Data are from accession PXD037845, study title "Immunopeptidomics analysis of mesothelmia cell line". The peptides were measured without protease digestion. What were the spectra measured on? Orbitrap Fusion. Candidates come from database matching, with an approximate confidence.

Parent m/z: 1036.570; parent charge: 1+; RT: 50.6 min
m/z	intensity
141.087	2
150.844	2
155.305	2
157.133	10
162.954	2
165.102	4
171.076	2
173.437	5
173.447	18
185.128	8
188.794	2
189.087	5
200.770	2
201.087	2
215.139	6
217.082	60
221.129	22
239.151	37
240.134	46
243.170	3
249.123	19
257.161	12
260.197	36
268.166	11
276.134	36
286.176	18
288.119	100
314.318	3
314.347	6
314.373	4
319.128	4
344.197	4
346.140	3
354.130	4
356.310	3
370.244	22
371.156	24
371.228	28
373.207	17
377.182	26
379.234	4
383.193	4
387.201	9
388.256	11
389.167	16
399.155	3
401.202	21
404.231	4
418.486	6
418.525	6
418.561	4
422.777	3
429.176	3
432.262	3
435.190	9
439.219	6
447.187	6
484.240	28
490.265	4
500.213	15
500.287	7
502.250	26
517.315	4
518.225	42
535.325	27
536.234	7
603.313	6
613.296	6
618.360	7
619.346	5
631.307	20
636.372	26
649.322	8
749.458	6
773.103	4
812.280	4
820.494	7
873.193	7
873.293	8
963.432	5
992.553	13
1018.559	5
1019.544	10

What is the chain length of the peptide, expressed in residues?
9 residues.

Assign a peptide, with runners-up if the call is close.
1. SEAITFQKL [0.99]

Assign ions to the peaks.
y2 = 260.197, y3 = 388.256, y4 = 535.325, y5 = 636.372, y6 = 749.458, y7 = 820.494, b2 = 217.082, b3 = 288.119, b4 = 401.202, b5 = 502.250, b6 = 649.322, y3-H2O = 370.244, y4-H2O = 517.315, y5-H2O = 618.360, y5-NH3 = 619.346, b4-H2O = 383.193, b5-H2O = 484.240, b6-H2O = 631.307, a2 = 189.087, a4 = 373.207, prec-H2O = 1018.559, prec-NH3 = 1019.544, internal-AIT-H2O = 268.166, internal-AIT = 286.176, internal-TFQ = 377.182, internal-FQK = 404.231, internal-ITFQ = 490.265

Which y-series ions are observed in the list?
y2, y3, y4, y5, y6 and y7.

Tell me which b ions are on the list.
b2, b3, b4, b5 and b6.

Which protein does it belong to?
Calpain-2 catalytic subunit (CAPN2, P17655), residues 250 to 258.

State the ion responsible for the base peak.
The peak at m/z 288.119 is b3: the first 3 residues (SEA), charge 1+.